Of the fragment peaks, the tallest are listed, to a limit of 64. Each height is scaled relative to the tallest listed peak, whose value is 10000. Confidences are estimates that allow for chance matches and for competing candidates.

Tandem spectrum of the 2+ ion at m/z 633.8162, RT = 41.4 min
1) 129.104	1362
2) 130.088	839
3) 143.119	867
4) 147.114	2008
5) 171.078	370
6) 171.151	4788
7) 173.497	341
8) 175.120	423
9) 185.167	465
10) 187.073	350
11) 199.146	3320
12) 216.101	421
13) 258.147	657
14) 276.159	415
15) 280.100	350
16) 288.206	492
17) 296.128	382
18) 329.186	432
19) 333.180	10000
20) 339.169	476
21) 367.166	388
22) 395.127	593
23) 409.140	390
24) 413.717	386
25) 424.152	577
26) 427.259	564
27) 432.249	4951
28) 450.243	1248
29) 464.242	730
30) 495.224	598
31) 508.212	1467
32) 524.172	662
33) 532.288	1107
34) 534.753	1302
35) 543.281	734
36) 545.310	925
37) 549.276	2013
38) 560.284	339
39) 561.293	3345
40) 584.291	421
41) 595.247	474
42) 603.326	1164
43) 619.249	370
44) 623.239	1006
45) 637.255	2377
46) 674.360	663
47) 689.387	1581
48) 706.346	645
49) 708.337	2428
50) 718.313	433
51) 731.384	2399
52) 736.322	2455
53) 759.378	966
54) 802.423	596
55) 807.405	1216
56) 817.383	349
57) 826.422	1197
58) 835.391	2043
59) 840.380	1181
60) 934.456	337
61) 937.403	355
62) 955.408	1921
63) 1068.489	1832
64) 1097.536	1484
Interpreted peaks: 147.11 [y1 +K]; 276.16 [y2 +E]; 333.18 [y3 +G]; 432.25 [y4 +V]; 561.29 [y5 +E]; 689.39 [y6 +K]; 840.38 [y7 +C[+47.9847]]; 955.41 [y8 +D]; 1068.49 [y9 +I]; 534.75 [y9^2+]; 584.29 [y10^2+ +V]; 199.15 [b2 +VV]; 427.26 [b4 +ID]; 706.35 [b6 +C[+47.9847]K]; 835.39 [b7 +E]; 934.46 [b8 +V]; 129.10 [y1-H2O]; 130.09 [y1-NH3]; 258.15 [y2-H2O]; 543.28 [y5-H2O]; 937.40 [y8-H2O]; 817.38 [b7-H2O]; 171.15 [a2]; 807.41 [a7]; 187.07 [int(GE)]; 280.10 [int(C[+47.9847]K)]; 395.13 [int(DC[+47.9847]K)]; 409.14 [int(C[+47.9847]KE)]; 508.21 [int(IDC[+47.9847]K)]; 524.17 [int(DC[+47.9847]KE)]
Matches:
1) VVIDC[+47.9847]KEVGEK (strong)
Modifications: trioxidation on C5
Molecular formula: C52H91N13O21S
Share of listed intensity explained: 62%
Bonds covered: 10 of 10
Measured neutral mass: 1265.618 Da
Residues whose order the peaks leave open: none

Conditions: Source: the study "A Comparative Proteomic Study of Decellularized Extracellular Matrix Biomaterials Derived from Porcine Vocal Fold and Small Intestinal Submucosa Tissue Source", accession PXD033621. Species: Sus scrofa. Conditions of this sample: material: small intestinal submucosa; treatment: decellularized (commercial). Protease for the digest: trypsin. The data come from Orbitrap Fusion.